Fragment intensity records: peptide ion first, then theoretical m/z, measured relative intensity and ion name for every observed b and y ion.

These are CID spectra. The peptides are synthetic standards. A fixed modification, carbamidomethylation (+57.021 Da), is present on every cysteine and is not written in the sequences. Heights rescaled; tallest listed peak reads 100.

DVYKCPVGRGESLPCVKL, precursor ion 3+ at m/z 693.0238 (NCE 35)
215.10 3 b2
260.20 12 y2
333.65 4 b5^2
359.27 3 y3
378.17 5 b3
408.74 1 y7^2
431.71 2 b7^2
460.22 1 b8^2
506.26 4 b4
519.30 4 y4
538.27 5 b9^2
566.78 4 b10^2
579.82 2 y10^2
608.33 9 y11^2
616.35 22 y5
631.30 11 b11^2
657.86 10 y12^2
666.29 28 b5
674.82 41 b12^2
706.39 41 y13^2
729.43 3 y6
731.36 37 b13^2
763.34 1 b6
779.89 4 b14^2
786.41 100 y14^2
816.46 6 y7
850.45 42 y15^2
859.90 21 b15^2
862.41 4 b7
909.44 77 b16^2
919.43 2 b8
931.98 44 y16^2
945.51 2 y8
973.48 14 b17^2
1002.53 3 y9
1215.65 1 y11
1314.72 1 y12
1461.72 3 b13

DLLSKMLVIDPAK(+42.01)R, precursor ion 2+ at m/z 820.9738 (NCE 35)
342.20 3 b3
429.23 4 b4
513.31 100 y4
557.33 3 b5
606.86 4 y10^2
628.34 23 y5
650.38 6 y11^2
688.37 12 b6
706.92 5 y12^2
741.43 37 y6
763.46 6 y13^2
801.45 16 b7
840.49 29 y7
900.52 24 b8
953.58 28 y8
1013.61 20 b9
1084.62 35 y9
1128.63 52 b10
1212.71 4 y10
1299.75 3 y11
1466.83 2 b13

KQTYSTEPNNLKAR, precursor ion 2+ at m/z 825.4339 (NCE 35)
246.16 1 y2
257.16 2 b2
358.21 6 b3
374.25 4 y3
487.34 4 y4
521.27 6 b4
521.79 2 y9^2
582.27 2 b10^2
601.38 4 y5
608.30 3 b5
646.83 4 y11^2
697.36 16 y12^2
702.86 1 b12^2
709.35 6 b6
715.42 3 y6
761.39 37 y13^2
812.47 100 y7
838.39 15 b7
941.52 20 y8
1042.56 26 y9
1129.60 33 y10
1276.62 4 b11
1292.66 19 y11
1393.71 31 y12
1404.71 3 b12
1521.77 3 y13

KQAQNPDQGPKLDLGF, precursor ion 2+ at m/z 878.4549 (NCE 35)
328.20 3 b3
336.19 2 y3
451.22 1 y4
455.72 2 b8^2
456.26 4 b4
564.30 3 y5
570.30 20 b5
593.81 6 y11^2
596.81 3 b11^2
650.83 2 y12^2
653.35 14 b12^2
667.35 3 b6
692.40 3 y6
710.86 71 b13^2
714.86 2 y13^2
750.38 4 y14^2
767.40 42 b14^2
782.38 100 b7
789.45 15 y7
795.92 16 b15^2
814.41 9 y15^2
846.47 28 y8
910.44 24 b8
967.46 15 b9
974.53 19 y9
1064.51 3 b10
1089.56 5 y10
1186.61 61 y11
1192.61 13 b11
1300.65 18 y12
1305.69 3 b12
1420.72 2 b13
1428.71 3 y13
1499.75 18 y14
1627.81 2 y15

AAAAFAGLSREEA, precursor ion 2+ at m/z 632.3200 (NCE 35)
214.12 2 b3
219.10 2 y2
285.16 3 b4
348.14 3 y3
432.22 7 b5
458.75 5 b10^2
503.26 13 b6
504.24 15 y4
523.27 13 b11^2
525.76 3 y10^2
560.28 6 b7
561.28 6 y11^2
587.80 100 b12^2
591.27 17 y5
596.80 10 y12^2
673.37 12 b8
704.36 4 y6
760.40 12 b9
761.38 24 y7
832.42 12 y8
916.50 19 b10
979.48 5 y9
1045.54 15 b11
1050.52 1 y10

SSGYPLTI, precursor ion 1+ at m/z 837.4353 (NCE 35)
395.16 2 b4
443.29 100 y4
492.21 2 b5
605.29 28 b6
606.35 6 y5
663.37 6 y6
706.34 41 b7

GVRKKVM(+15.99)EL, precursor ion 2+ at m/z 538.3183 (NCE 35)
313.20 8 b3
408.18 46 y3
441.29 100 b4
460.27 8 y7^2
472.77 92 b8^2
569.39 23 b5
635.34 8 y5
668.46 31 b6
763.44 8 y6

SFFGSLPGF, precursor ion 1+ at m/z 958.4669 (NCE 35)
320.16 12 y3
382.18 3 b3
433.24 7 y4
439.20 4 b4
526.23 3 b5
577.30 3 y6
639.31 100 b6
724.37 26 y7
736.37 5 b7
793.39 14 b8

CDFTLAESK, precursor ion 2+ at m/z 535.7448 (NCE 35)
217.62 5 y4^2
234.14 31 y2
276.06 33 b2
363.19 30 y3
398.22 9 y7^2
423.13 19 b3
434.22 100 y4
455.73 2 y8^2
524.18 11 b4
547.31 60 y5
637.27 20 b5
648.36 97 y6
708.30 6 b6
795.42 85 y7
837.34 14 b7
924.38 5 b8

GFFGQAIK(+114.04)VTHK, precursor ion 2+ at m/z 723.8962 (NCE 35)
284.17 9 y2
352.17 7 b3
385.22 27 y3
409.19 7 b4
420.26 2 y6^2
455.78 17 y7^2
482.26 3 b8^2
484.29 29 y4
519.81 8 y8^2
531.79 2 b9^2
537.25 7 b5
548.32 44 y9^2
582.31 2 b10^2
608.28 21 b6
621.85 100 y10^2
650.84 12 b11^2
695.39 21 y11^2
726.43 4 y5
839.51 61 y6
910.55 66 y7
963.50 21 b8
1038.61 10 y8
1062.57 23 b9
1095.63 24 y9
1163.62 11 b10
1242.70 5 y10
1300.68 11 b11

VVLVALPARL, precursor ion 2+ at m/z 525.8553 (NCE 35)
199.14 14 b2
285.19 2 y5^2
288.20 2 y2
312.23 24 b3
359.24 1 y3
370.24 3 y7^2
411.30 44 b4
426.79 27 y8^2
456.29 100 y4
460.31 23 b9^2
476.32 10 y9^2
482.33 51 b5
569.38 48 y5
595.42 77 b6
640.41 79 y6
692.47 2 b7
739.48 29 y7
763.51 2 b8
852.57 34 y8
919.61 2 b9
951.63 1 y9

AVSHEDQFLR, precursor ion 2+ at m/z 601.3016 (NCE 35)
175.12 2 y1
288.20 2 y2
395.20 3 b4
435.27 4 y3
472.73 41 y7^2
516.25 100 y8^2
524.25 7 b5
563.33 16 y4
565.78 5 y9^2
639.27 11 b6
678.36 18 y5
767.33 3 b7
807.40 33 y6
914.40 4 b8
944.46 7 y7
1027.48 6 b9
1031.49 16 y8

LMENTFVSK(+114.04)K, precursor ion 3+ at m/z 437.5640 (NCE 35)
147.11 1 y1
238.65 5 y3^2
245.13 12 b2
288.18 21 y4^2
361.71 11 y5^2
374.17 2 b3
389.25 5 y2
412.24 5 y6^2
469.26 3 y7^2
476.28 87 y3
488.22 4 b4
533.78 49 y8^2
575.35 100 y4
582.79 2 b9^2
589.27 52 b5
599.30 43 y9^2
722.42 4 y5
736.33 30 b6
835.40 2 b7